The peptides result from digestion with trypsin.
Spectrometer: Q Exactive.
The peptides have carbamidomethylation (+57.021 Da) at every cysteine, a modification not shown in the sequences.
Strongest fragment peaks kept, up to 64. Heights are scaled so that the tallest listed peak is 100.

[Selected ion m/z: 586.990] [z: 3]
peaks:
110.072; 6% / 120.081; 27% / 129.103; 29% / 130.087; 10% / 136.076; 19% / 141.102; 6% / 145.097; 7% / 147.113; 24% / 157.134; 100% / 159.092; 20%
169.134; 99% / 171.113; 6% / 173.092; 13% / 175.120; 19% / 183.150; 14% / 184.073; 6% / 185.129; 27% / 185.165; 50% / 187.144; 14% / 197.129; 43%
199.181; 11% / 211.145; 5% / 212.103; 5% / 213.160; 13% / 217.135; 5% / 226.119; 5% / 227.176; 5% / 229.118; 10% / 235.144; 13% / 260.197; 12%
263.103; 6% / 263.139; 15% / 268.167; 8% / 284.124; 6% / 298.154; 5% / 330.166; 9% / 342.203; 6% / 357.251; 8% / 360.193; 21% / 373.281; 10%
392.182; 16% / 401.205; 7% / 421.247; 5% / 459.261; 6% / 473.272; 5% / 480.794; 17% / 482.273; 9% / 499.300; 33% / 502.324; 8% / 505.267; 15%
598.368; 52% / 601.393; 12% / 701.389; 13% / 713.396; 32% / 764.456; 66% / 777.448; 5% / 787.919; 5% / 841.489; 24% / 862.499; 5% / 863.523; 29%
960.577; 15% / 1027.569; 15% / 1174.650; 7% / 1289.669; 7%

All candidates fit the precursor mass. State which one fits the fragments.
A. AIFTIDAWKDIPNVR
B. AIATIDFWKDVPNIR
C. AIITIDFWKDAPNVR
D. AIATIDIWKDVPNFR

B

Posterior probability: 99%
Interpreted peaks: 120.081 is immonium F, 157.134 is a2, 159.092 is immonium W, 175.120 is y1, 185.129 is b2, 330.166 is TID internal, 401.205 is ATID internal, 421.247 is y7++, 482.273 is y4-NH3, 499.300 is y4, 598.368 is y5, 713.396 is y6, 787.919 is y13++, 841.489 is y7, 1027.569 is y8, 1174.650 is y9, 1289.669 is y10